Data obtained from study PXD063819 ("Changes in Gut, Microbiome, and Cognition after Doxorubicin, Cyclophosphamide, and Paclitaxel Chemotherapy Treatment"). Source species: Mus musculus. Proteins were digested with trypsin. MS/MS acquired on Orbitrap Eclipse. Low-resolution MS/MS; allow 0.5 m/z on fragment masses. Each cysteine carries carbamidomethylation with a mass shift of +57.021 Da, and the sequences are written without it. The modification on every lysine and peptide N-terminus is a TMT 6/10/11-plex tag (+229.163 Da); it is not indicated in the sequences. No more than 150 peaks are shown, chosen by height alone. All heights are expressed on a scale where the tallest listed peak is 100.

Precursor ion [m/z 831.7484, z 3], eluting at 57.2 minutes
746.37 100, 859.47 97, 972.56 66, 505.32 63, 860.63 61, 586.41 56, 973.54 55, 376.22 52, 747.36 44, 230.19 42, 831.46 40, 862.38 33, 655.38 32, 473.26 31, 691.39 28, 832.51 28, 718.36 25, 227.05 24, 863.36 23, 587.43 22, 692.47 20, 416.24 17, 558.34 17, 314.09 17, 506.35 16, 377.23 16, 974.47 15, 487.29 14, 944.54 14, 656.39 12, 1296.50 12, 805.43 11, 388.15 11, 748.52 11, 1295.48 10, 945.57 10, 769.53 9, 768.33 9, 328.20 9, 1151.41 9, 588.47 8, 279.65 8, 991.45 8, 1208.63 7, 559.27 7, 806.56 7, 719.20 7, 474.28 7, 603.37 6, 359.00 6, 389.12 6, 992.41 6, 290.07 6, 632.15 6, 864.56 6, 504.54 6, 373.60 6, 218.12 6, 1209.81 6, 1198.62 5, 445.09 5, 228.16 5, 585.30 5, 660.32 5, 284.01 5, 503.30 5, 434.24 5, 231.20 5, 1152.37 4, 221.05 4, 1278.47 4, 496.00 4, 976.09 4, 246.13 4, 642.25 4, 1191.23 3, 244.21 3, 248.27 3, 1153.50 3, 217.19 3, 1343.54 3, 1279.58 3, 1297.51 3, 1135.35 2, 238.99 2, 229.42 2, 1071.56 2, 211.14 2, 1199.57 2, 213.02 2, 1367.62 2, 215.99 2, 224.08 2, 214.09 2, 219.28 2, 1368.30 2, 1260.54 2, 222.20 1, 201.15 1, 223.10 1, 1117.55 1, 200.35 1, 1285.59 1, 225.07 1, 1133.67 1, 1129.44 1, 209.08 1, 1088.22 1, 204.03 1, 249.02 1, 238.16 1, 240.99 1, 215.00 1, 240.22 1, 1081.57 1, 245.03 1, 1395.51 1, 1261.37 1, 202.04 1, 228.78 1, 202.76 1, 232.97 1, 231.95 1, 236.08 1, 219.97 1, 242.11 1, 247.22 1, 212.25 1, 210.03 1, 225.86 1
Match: WGICLLPESGCEGNWEK
Certainty: 99%
Molecular formula: C105[13C]8H171N25[15N]2O32S2
Calculated mass: 2492.2234 Da
Backbone bonds with an ion: 15 of 16
Protein: Lymphocyte antigen 75 (Ly75, Q60767)
Peak assignments:
- y1, 376.22
- y1 isotope, 377.23
- a1, 388.15
- b1, 416.24
- b2, 473.26
- b2 isotope, 474.28
- y2-H2O, 487.29
- y2, 505.32
- y2 isotope, 506.35
- a3, 558.34
- b3, 586.41
- b3 isotope, 587.43
- y3, 691.39
- a4, 718.36
- b4, 746.37
- b4 isotope, 747.36
- y4, 805.43
- y4 isotope, 806.56
- b5, 859.47
- b5 isotope, 860.63
- y5, 862.38
- y5 isotope, 863.36
- a6, 944.54
- b6, 972.56
- y6, 991.45
- y7, 1151.41
- y7 isotope, 1152.37
- b8, 1198.62
- b8 isotope, 1199.57
- y8, 1208.63
- y8 isotope, 1209.81
- y9, 1295.48